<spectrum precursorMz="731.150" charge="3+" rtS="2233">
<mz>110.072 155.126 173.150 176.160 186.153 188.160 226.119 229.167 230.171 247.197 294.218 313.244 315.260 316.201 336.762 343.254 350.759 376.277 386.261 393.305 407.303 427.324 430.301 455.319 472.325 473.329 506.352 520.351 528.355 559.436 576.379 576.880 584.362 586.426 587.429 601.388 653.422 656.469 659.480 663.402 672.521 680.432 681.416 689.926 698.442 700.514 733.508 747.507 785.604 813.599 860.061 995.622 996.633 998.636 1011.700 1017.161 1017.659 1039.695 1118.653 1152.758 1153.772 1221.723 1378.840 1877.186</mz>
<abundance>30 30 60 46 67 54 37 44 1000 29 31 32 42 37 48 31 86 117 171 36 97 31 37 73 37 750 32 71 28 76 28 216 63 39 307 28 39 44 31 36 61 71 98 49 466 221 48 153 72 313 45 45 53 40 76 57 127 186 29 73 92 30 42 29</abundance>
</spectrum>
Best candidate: [TMT6plex]-K[TMT6plex]LLPEPK[TMT6plex]PQPK[TMT6plex]
Confidence: 0.99
Modified residues: a TMT 6/10/11-plex tag on the N-terminus, a TMT 6/10/11-plex tag on K1, a TMT 6/10/11-plex tag on K7 and a TMT 6/10/11-plex tag on K11
Calculated mass: 2190.4275 Da
Matched intensity: 75%
Cleavages seen: 9 of 10
Source protein: Titin (Ttn, A2ASS6)
Position in protein: 12725-12735
Neutral mass: 2190.428 Da
Order taken from the database: P4-E5
Ion assignments:
* 376.277 = y1
* 473.329 = y2
* 601.388 = y3
* 698.442 = y4
* 528.355 = y5^2+
* 1152.758 = y6
* 576.880 = y6^2+
* 1378.840 = y8
* 689.926 = y8^2+
* 587.429 = b1
* 294.218 = b1^2+
* 700.514 = b2
* 350.759 = b2^2+
* 813.599 = b3
* 407.303 = b3^2+
* 1039.695 = b5
* 520.351 = b5^2+
* 747.507 = b7^2+
* 860.061 = b9^2+
* 455.319 = y2-18
* 584.362 = y3-17
* 680.432 = y4-18
* 681.416 = y4-17
* 559.436 = a1
* 672.521 = a2
* 785.604 = a3
* 1011.700 = a5
* 226.119 = internal PQ
* 230.171 = tag ion

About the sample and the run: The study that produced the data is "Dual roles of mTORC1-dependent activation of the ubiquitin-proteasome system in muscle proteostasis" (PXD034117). The sample under study is from Mus musculus. The sample: material: skeletal muscle. The digest was prepared with trypsin. Measured on Q Exactive HF.